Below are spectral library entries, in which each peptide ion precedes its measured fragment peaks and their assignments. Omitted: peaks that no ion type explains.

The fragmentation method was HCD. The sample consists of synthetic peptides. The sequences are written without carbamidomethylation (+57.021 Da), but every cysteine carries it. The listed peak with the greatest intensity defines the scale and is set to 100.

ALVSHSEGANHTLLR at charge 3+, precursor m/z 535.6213
110.071 1 Imm-H
157.134 12 a2
175.119 2 y1
185.128 15 b2
284.198 7 b3
320.202 5 y5^2
371.230 3 b4
377.222 2 y6^2
401.287 2 y3
441.224 13 y12^3
474.249 51 y13^3
480.295 1 a5
483.739 1 b10^2
490.276 1 b5-H2O
502.335 7 y4
505.775 2 y9^2
508.286 4 b5
511.944 10 y14^3
529.619 78 prec-H2O^3
529.951 100 prec-NH3^3
549.290 15 y10^2
552.263 9 b11^2
602.792 5 b12^2
617.821 18 y11^2
639.397 2 y5
652.327 4 y12-H2O^2
659.331 2 b13^2
661.334 49 y12^2
701.866 1 y13-H2O^2
702.360 3 y13-NH3^2
710.870 51 y13^2
715.879 3 b14^2
724.364 2 b7
767.402 1 y14^2
852.417 1 b9
966.472 2 b10
Estimated confidence: 99%